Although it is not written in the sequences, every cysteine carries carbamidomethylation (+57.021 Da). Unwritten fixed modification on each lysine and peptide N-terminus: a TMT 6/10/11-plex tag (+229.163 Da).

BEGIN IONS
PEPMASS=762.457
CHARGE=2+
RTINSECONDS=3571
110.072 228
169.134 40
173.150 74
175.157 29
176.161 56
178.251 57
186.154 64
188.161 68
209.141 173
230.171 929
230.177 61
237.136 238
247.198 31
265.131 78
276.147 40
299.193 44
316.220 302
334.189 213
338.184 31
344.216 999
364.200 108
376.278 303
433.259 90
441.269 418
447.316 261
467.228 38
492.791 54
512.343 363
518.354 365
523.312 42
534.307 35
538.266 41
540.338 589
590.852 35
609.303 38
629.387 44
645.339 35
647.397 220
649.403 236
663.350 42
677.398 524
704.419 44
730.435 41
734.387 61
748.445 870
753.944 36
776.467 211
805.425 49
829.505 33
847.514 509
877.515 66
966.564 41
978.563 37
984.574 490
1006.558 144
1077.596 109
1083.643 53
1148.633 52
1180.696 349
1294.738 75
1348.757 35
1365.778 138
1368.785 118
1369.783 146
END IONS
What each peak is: 344.216 [b1], 230.171 [tag ion], 748.445 [y5], 540.338 [b3], 677.398 [b4], 847.514 [y6], 984.574 [y7], 441.269 [b2], 518.354 [y3], 512.343 [a3], 1180.696 [y9], 376.278 [y1], 316.220 [a1], 447.316 [y2], 237.136 [internal-VH], 649.403 [a4], 110.072 [imm H], 647.397 [y4], 334.189 [internal-PVH], 776.467 [b5], 209.141 [internal-VH-CO], 1006.558 [b7], 1077.596 [b8], 433.259 [internal-PVHV], 877.515 [b6], 492.791 [y7++], 1083.643 [y8], 1148.633 [b9], 629.387 [y4-H2O], 663.350 [internal-PVHVTE], 523.312 [b3-NH3], 730.435 [y5-H2O], 966.564 [y7-H2O], 467.228 [internal-HVTE], 978.563 [a7], 753.944 [p-NH3++], 590.852 [y9++], 534.307 [internal-PVHVT], 829.505 [y6-H2O], 338.184 [internal-HVT]
Sequence: NPVHVTEAAK (prob. 0.99)
Formula: C62[13C]8H116N16[15N]2O19; Cleavages seen: 9 of 9; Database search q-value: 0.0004; Protein match: Probable transaldolase (tal, B8FZ81); Residues: 167-176; Observed mass: 1522.899 Da

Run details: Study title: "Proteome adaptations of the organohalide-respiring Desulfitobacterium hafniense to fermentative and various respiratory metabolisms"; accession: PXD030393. The sample is from Desulfitobacterium hafniense DCB-2. Experimental condition: strain: DCB-2; material: cells; extract: OFF-Gel peptide fraction; fraction: 09. Digestion protease: trypsin. MS2 spectra: HCD, acquired on Orbitrap Fusion Lumos.